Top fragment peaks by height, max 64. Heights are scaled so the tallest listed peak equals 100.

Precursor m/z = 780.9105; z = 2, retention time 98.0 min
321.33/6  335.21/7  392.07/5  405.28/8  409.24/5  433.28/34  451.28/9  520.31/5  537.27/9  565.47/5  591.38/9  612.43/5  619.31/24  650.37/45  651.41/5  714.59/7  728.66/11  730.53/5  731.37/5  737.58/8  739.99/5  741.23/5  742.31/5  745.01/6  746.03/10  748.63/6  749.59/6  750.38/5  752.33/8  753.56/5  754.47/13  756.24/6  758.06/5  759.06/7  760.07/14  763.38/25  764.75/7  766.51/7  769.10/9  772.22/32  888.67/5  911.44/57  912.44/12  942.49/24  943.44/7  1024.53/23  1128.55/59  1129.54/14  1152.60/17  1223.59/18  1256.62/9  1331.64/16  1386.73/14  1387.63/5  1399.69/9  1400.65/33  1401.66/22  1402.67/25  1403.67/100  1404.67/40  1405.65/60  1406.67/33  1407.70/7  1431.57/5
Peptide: [+304.2071]-QWYEIQAYR
Confidence in the match: 99%
PTMs: a TMTpro tag on the N-terminus
Precursor mass error: +0.5 ppm
Cleavages seen: 7 of 8
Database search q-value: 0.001
Measured neutral mass: 1559.806 Da
Annotated peaks:
* 409.24 = y3
* 537.27 = y4
* 650.37 = y5
* 942.49 = y7
* 1128.55 = y8
* 433.28 = b1
* 619.31 = b2
* 911.44 = b4
* 1024.53 = b5
* 1152.60 = b6
* 1223.59 = b7
* 1386.73 = b8
* 520.31 = y4-NH3
* 405.28 = a1
* 591.38 = a2
* 754.47 = a3
* 772.22 = precursor-H2O++
* 651.41 = y5 13C
* 912.44 = b4 13C
* 943.44 = y7 13C
* 1129.54 = y8 13C
* 1387.63 = b8 13C

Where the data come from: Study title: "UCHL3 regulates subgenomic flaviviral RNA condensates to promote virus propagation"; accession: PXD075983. Organism(s): Homo sapiens. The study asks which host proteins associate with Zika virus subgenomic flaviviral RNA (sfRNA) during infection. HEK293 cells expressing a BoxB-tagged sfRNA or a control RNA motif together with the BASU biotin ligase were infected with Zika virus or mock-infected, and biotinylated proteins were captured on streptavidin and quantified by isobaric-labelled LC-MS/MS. Recorded for this sample: strain: HEK293; material: streptavidin pulldown of cell lysate; extract: biotinylated proteins (BASU proximity labelling, streptavidin enrichment); mixed conditions: ZIKV sfRNA-BoxB or control RNA motif, Zika virus or mock infection. Cleaved with trypsin. Which instrument and fragmentation? Q Exactive HF and CID. Expect fragment mass errors of up to 0.5 m/z.